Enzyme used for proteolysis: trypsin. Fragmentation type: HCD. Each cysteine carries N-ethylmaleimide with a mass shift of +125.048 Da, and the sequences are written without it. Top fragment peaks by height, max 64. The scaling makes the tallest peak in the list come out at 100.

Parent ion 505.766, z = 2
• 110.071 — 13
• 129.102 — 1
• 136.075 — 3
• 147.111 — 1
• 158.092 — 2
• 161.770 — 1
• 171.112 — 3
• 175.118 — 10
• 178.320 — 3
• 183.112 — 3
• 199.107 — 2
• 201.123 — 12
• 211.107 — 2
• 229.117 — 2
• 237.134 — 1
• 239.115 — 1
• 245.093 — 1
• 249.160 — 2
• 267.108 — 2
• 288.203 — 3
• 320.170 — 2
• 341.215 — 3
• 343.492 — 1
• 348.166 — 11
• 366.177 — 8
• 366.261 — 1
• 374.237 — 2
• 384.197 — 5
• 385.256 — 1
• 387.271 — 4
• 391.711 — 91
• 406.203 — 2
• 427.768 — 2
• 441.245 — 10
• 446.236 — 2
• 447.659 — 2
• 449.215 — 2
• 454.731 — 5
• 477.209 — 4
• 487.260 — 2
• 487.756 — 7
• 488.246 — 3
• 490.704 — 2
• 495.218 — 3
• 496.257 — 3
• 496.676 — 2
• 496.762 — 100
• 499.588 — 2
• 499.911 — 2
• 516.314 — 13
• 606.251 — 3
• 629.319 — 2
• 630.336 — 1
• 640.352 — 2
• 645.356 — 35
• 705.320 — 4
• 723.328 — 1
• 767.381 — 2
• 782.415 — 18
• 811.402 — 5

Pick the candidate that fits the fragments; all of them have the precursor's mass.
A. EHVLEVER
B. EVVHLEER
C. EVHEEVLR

Option C. Matched b and y ions by option: 5 for A, 5 for B and 12 for C.

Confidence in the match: near certain, 99%
Fragment ions:
110.07 → immonium H
158.09 → y1-NH3
175.12 → y1
201.12 → a2
211.11 → b2-H2O
229.12 → b2
237.13 → int. VH
239.12 → int. HE-CO
267.11 → int. HE
288.20 → y2
348.17 → b3-H2O
366.18 → b3
387.27 → y3
391.71 → y6^2
441.25 → y7^2
477.21 → b4-H2O
495.22 → b4
496.76 → precursor-H2O^2
516.31 → y4
606.25 → b5-H2O
645.36 → y5
705.32 → b6-H2O
723.33 → b6
782.42 → y6